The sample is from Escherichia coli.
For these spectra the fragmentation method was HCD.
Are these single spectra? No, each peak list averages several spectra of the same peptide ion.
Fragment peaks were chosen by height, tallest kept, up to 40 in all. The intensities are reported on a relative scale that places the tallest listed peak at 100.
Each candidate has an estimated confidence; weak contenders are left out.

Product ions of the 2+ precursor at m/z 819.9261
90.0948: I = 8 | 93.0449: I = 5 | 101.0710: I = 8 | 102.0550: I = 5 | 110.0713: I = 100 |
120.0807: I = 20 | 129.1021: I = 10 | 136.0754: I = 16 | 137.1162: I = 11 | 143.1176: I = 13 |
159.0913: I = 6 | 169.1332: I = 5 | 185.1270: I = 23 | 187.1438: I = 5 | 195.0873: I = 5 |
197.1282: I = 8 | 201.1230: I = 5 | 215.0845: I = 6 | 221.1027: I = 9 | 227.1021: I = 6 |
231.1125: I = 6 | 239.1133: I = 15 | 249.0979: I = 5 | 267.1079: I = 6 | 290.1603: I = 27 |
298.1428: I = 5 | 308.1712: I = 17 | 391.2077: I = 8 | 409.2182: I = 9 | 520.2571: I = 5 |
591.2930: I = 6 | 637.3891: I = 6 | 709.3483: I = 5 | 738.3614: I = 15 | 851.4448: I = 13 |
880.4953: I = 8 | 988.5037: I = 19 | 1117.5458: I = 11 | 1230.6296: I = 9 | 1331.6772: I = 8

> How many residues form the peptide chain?
It contains 14 residues.

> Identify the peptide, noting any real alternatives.
GIHTLEHLFAGFMR[Label:13C(6)15N(4)]
Conf.: very high

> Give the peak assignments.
[(102.0550, "imm E"), (110.0713, "imm H"), (120.0807, "imm F"), (143.1176, "a2"), (185.1270, "y1"), (221.1027, "int. HT-H2O"), (239.1133, "int. HT"), (249.0979, "int. EH-H2O"), (267.1079, "int. EH"), (290.1603, "b3-H2O"), (308.1712, "b3"), (391.2077, "b4-H2O"), (409.2182, "b4"), (520.2571, "y4"), (591.2930, "y5"), (738.3614, "y6"), (851.4448, "y7"), (988.5037, "y8"), (1117.5458, "y9"), (1230.6296, "y10"), (1331.6772, "y11")]

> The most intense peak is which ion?
Ion: imm H. m/z: 110.0713. Corresponds to the immonium ion of histidine.

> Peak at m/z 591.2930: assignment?
m/z: 591.2930 | Ion: y5 | Description: the last 5 residues (AGFMR), charge 1+